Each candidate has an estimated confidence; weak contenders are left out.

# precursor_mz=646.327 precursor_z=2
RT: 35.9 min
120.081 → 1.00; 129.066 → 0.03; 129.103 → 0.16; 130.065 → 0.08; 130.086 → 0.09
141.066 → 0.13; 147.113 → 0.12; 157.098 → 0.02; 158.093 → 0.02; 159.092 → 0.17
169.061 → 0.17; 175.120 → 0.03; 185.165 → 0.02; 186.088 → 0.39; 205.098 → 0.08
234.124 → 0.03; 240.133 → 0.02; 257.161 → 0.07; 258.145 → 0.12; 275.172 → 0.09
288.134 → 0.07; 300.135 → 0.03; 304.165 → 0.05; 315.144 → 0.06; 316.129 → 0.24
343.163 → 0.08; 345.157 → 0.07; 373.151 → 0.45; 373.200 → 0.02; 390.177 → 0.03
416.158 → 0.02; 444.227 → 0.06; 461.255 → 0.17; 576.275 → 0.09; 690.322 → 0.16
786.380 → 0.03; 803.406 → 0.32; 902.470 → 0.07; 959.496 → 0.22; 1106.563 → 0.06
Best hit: ANFGVLNDWQK, probability 99%
PTMs: none; Molecular formula: C59H86N16O17; Monoisotopic mass: 1290.6357 Da; Share of listed intensity explained: 90%; Cleavages seen: 9 of 10; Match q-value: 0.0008; Precursor neutral mass: 1290.639 Da; Residues the ladder does not order: A1-N2
Assigned peaks: [(147.113, "y1"), (275.172, "y2"), (461.255, "y3"), (576.275, "y4"), (690.322, "y5"), (803.406, "y6"), (902.470, "y7"), (959.496, "y8"), (1106.563, "y9"), (186.088, "b2"), (390.177, "b4"), (129.103, "y1-H2O"), (130.086, "y1-NH3"), (257.161, "y2-H2O"), (258.145, "y2-NH3"), (444.227, "y3-NH3"), (786.380, "y6-NH3"), (169.061, "b2-NH3"), (315.144, "b3-H2O"), (316.129, "b3-NH3"), (373.151, "b4-NH3"), (158.093, "a2"), (157.098, "GV internal"), (205.098, "FG internal"), (304.165, "FGV internal"), (343.163, "LND internal"), (416.158, "NDW internal"), (120.081, "Imm-F"), (159.092, "Imm-W")]

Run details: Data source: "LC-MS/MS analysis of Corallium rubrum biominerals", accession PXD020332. Sample origin: Corallium rubrum. Experimental condition: material: sclerites; extract: insoluble organic matrix (acetic acid insoluble); setting: aquarium-cultured colonies, 18 °C seawater. Protease used: trypsin. The spectra were recorded on Q Exactive HF.